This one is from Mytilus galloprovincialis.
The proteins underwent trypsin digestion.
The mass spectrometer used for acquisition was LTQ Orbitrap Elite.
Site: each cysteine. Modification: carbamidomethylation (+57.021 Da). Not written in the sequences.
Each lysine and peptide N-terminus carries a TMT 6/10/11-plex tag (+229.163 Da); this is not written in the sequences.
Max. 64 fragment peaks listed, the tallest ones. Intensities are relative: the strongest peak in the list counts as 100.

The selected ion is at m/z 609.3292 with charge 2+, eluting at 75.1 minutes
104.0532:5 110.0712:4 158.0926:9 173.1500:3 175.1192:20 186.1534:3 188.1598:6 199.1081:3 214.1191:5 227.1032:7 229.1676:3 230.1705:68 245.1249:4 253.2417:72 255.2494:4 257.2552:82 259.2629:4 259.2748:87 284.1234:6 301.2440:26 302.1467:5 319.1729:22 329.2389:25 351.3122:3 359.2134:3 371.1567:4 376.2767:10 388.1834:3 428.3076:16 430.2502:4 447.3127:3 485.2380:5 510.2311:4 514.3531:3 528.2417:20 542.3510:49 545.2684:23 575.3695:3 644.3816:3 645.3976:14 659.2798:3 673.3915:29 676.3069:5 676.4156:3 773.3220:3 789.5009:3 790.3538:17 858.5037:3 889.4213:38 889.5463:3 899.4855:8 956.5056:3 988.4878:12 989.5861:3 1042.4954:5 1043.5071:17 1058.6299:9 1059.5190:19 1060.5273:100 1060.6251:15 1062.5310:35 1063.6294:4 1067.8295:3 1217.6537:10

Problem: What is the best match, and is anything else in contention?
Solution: VVNMPEGSR (99%)

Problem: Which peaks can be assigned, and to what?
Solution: 175.1192 (y1), 319.1729 (y3), 545.2684 (y5), 676.3069 (y6), 790.3538 (y7), 889.4213 (y8), 329.2389 (b1), 428.3076 (b2), 542.3510 (b3), 673.3915 (b4), 899.4855 (b6), 956.5056 (b7), 158.0926 (y1-NH3), 245.1249 (y2-NH3), 302.1467 (y3-NH3), 528.2417 (y5-NH3), 659.2798 (y6-NH3), 773.3220 (y7-NH3), 301.2440 (a1), 514.3531 (a3), 645.3976 (a4), 1217.6537 (p), 284.1234 (int(PEG)), 371.1567 (int(PEGS)), 104.0532 (imm. M), 230.1705 (intact tag)